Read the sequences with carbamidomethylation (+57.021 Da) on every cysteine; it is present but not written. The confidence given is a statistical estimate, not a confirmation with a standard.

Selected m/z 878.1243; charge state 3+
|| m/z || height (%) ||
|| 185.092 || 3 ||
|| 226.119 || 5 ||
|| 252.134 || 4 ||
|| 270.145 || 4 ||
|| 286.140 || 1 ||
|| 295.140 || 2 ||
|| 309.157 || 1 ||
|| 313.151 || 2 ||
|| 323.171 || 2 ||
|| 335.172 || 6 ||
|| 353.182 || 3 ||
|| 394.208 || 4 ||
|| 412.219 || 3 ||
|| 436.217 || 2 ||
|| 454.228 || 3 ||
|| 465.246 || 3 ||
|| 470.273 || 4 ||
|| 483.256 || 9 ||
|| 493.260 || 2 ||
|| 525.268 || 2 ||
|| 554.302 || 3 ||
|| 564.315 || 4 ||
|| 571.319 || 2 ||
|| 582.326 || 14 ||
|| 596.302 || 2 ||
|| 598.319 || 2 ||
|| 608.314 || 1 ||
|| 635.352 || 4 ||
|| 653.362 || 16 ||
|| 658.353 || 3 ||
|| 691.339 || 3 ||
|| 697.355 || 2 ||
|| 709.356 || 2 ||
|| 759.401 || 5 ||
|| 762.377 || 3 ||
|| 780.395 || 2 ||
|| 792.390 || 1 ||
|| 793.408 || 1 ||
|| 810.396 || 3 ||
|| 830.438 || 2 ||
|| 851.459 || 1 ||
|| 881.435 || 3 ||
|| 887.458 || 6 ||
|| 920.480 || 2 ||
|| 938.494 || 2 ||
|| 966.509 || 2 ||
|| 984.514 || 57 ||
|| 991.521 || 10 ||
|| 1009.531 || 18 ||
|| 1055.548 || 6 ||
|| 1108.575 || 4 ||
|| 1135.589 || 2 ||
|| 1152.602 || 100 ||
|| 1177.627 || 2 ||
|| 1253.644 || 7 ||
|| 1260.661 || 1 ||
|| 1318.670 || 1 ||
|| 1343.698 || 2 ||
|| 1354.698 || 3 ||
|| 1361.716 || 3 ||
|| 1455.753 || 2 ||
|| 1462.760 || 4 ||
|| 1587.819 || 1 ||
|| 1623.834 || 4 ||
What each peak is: 470.27 y4, 571.32 y5 +T, 658.35 y6 +S, 759.40 y7 +T, 830.44 y8 +A, 887.46 y9 +G, 984.51 y10 +P, 1055.55 y11 +A, 1152.60 y12 +P, 1253.64 y13 +T, 1354.70 y14 +T, 1455.75 y15 +T, 1623.83 y17 +PA, 226.12 b3 +PGA, 313.15 b4 +S, 412.22 b5 +V, 483.26 b6 +A, 582.33 b7 +V, 653.36 b8 +A, 851.46 b10 +PT, 938.49 b11 +S, 1009.53 b12 +A, 1177.63 b14 +PA, 966.51 y10-H2O, 295.14 b4-H2O, 394.21 b5-H2O, 465.25 b6-H2O, 564.32 b7-H2O, 635.35 b8-H2O, 920.48 b11-H2O, 991.52 b12-H2O, 1260.66 b15-H2O, 1361.72 b16-H2O, 1462.76 b17-H2O, 252.13 APT-H2O internal, 270.15 APT internal, 286.14 PTS internal, 323.17 PAPG internal, 454.23 PTSAP internal, 525.27 PTSAPA internal
Top candidate: PGASVAVAPTSAPATTTPAPGATSTPTPR 0.99
Mass error: +0.3 ppm | Intensity explained: 86% | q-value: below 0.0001 | Protein match: C2H2-type domain-containing protein (SMACR_05337, A0A8S8ZSK0) | Protein positions: 2-30 | Taxon: Sordaria macrospora | Measured neutral mass: 2631.351 Da | Order taken from the database: P1-A3, P9-T10, P13-A14, P26-R29

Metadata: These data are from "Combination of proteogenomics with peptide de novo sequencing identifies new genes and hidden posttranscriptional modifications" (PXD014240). Sample origin: Sordaria macrospora. Conditions of this sample: strain: R19027 (wild type); genotype: wild type; genome: PRJNA391581; material: mycelium; time: 7 days; medium: BMM liquid medium; method: trypsin digestion, pH 8. Peptides were generated by digestion with trypsin.